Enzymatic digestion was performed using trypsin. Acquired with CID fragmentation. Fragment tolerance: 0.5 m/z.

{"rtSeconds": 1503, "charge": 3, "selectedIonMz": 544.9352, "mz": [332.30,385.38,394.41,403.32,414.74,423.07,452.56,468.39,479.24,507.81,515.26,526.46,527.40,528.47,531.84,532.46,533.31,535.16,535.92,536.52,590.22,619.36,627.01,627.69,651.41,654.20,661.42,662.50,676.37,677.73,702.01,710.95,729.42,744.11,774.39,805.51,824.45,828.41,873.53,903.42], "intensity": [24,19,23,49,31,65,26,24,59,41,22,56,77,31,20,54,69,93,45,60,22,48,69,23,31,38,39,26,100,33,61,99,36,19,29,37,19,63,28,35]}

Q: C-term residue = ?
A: Lysine [K].

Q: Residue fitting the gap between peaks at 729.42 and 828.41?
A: The distance between the peaks is 98.99, which fits the residue mass of valine (V), 99.07.

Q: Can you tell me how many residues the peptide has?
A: 16 amino acid residues.

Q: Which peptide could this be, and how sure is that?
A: VLPM[Oxidation]NTGVEGGETANK
Estimated confidence: 99%

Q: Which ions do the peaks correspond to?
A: 332.30 = y3 | 394.41 = y8-H2O++ | 403.32 = y8++ | 414.74 = b8++ | 479.24 = b9++ | 507.81 = b10++ | 531.84 = y11++ | 536.52 = b11++ | 619.36 = y6 | 651.41 = b13++ | 676.37 = y7 | 710.95 = y14++ | 729.42 = b7 | 744.11 = b15++ | 805.51 = y8 | 828.41 = b8

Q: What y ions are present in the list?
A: y3, y6, y7, y8, y11 and y14.